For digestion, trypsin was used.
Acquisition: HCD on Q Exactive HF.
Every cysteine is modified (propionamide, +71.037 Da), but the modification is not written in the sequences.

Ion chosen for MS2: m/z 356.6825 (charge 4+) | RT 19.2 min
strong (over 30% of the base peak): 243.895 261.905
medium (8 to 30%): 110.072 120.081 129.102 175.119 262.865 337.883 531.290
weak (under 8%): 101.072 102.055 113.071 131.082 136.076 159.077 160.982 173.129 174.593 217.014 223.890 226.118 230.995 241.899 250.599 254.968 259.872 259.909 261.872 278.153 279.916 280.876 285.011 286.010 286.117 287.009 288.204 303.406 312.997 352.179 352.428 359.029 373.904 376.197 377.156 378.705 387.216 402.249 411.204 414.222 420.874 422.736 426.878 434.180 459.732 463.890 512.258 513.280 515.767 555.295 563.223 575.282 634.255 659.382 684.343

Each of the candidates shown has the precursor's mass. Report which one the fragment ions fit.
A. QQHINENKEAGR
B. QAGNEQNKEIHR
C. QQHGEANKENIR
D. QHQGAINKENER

Choice C (QQHGEANKENIR).

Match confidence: secure
Peak assignments: a1 at 101.072 | immonium E at 102.055 | immonium H at 110.072 | y1 at 175.119 | y2 at 288.204 | precursor-H2O⁴⁺ at 352.179 | precursor-NH3⁴⁺ at 352.428 | b3-NH3 at 377.156 | y6-NH3²⁺ at 378.705 | y6²⁺ at 387.216 | y3 at 402.249 | y7-NH3²⁺ at 414.222 | y7²⁺ at 422.736 | b4-NH3 at 434.180 | y4-H2O at 513.280 | y9²⁺ at 515.767 | y4 at 531.290 | b5-NH3 at 563.223 | b6-NH3 at 634.255 | y5 at 659.382